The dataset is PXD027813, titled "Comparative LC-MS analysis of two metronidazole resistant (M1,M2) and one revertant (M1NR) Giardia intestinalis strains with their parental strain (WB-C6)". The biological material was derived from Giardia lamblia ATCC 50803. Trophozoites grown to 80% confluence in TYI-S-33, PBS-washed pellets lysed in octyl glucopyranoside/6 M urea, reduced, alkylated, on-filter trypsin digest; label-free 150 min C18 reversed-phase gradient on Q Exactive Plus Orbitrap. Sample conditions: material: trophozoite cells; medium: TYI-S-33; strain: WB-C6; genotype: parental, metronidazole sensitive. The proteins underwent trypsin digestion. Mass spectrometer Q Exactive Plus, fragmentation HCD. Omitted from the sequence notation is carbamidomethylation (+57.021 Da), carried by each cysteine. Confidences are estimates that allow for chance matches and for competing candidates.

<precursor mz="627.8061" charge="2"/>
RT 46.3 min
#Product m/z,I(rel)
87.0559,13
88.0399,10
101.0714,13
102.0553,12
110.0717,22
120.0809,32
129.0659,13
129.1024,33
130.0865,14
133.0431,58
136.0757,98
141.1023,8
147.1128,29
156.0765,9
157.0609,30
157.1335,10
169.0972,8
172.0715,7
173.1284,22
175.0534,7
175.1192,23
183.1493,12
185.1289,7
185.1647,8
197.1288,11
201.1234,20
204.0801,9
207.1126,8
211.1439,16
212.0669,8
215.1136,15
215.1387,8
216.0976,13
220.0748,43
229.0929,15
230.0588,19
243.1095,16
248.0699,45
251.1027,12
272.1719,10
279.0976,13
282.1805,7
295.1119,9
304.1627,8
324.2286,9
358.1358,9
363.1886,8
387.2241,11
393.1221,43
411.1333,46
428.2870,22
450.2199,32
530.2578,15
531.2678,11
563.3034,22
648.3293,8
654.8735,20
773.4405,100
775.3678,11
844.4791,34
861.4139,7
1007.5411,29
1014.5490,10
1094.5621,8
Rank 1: CSYAPIISSEK
Confidence: 99%
Alternatives: none
Monoisotopic mass: 1253.5962 Da
Share of listed intensity explained: 63%
Bond coverage: 7 of 10
Protein's organism: Giardia intestinalis
Measured neutral mass: 1253.598 Da
Termini: one end was not made by the enzyme
Stretches of unproven order: C1-S2, P5-I6, S9-E10
Fragment annotation: Imm-E 102.0553, y1-H2O 129.1024, y1-NH3 130.0865, a1 133.0431, Imm-Y 136.0757, AP-CO internal 141.1023, y1 147.1128, AP internal 169.0972, IS-CO internal 173.1284, PI-CO internal 183.1493, IS internal 201.1234, PI internal 211.1439, a2 220.0748, b2-H2O 230.0588, b2 248.0699, SY internal 251.1027, API internal 282.1805, PII internal 324.2286, y3 363.1886, y7²⁺ 387.2241, b3-H2O 393.1221, b3 411.1333, y4 450.2199, y5 563.3034, y7 773.4405, y8 844.4791, y9 1007.5411